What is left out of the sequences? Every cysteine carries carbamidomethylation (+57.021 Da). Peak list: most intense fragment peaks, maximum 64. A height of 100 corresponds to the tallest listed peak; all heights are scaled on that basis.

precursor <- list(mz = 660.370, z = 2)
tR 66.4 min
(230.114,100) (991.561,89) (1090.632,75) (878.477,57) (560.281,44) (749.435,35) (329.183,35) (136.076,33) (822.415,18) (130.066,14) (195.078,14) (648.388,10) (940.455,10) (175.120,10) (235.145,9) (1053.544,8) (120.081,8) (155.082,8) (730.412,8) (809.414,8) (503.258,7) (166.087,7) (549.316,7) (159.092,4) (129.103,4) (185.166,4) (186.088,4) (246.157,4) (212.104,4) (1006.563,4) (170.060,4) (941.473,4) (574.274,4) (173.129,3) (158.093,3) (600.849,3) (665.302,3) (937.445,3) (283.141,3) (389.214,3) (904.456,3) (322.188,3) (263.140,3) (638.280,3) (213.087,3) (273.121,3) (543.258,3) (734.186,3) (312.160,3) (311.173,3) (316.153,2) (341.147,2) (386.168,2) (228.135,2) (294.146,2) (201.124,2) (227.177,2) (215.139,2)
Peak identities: 175.12 [y1] | 322.19 [y2] | 549.32 [y4] | 648.39 [y5] | 749.44 [y6] | 878.48 [y7] | 991.56 [y8] | 1090.63 [y9] | 230.11 [b2] | 329.18 [b3] | 158.09 [y1-17] | 600.85 [y10-18^2] | 212.10 [b2-18] | 213.09 [b2-17] | 311.17 [b3-18] | 312.16 [b3-17] | 173.13 [internal TV-28] | 201.12 [internal TV] | 228.14 [internal QV] | 120.08 [immonium F]
Rank 1: TQVIETVNLFR [0.99]
Mods: none
Intensity explained: 63%
Stretches of unproven order: T1-Q2, N8-L9

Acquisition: The proteins were cleaved with trypsin. Spectra were acquired by HCD fragmentation; the instrument was Q Exactive.